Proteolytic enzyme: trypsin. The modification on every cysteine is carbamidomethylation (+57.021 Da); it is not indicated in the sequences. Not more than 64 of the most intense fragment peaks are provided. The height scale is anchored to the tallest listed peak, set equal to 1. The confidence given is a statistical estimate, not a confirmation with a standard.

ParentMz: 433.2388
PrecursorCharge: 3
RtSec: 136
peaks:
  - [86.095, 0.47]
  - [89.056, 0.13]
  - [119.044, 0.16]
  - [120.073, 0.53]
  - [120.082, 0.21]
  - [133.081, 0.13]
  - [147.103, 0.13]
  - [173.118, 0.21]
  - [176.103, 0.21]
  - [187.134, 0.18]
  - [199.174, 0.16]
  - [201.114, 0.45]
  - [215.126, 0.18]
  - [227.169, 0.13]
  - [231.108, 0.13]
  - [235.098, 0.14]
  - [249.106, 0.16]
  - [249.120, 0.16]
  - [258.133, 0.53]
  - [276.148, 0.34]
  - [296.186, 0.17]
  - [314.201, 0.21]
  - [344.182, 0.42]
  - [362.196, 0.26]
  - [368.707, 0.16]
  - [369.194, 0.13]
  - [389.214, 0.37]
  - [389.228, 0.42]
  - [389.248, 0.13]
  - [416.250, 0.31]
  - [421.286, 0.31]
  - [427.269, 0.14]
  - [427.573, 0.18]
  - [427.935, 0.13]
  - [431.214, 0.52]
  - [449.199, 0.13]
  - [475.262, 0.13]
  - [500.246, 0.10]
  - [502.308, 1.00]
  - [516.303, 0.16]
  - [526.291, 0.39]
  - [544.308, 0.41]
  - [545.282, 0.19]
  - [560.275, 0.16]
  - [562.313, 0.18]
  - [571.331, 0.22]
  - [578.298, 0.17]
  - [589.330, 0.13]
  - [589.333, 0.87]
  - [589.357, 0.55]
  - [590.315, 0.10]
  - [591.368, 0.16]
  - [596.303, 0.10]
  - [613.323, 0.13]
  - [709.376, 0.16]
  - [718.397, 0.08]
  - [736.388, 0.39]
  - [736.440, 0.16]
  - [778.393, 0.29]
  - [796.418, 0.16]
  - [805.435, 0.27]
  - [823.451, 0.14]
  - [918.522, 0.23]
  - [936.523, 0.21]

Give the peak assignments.
86.095 (imm. L/I), 120.082 (imm. F), 231.108 (b2-H2O), 249.120 (b2), 258.133 (y2-H2O), 276.148 (y2), 314.201 (int ILS), 344.182 (b3-H2O), 362.196 (b3), 368.707 (y6++), 389.248 (y3), 427.573 (prec-NH3+++), 502.308 (y4), 516.303 (y9-H2O++), 544.308 (b5-H2O), 562.313 (b5), 571.331 (y5-H2O), 589.357 (y5), 709.376 (b6), 718.397 (y6-H2O), 736.440 (y6), 778.393 (b7-H2O), 796.418 (b7), 805.435 (y7-H2O), 823.451 (y7), 918.522 (y8-H2O), 936.523 (y8)

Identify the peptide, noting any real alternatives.
FTILSFSLLEK (0.99)

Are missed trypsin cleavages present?
None.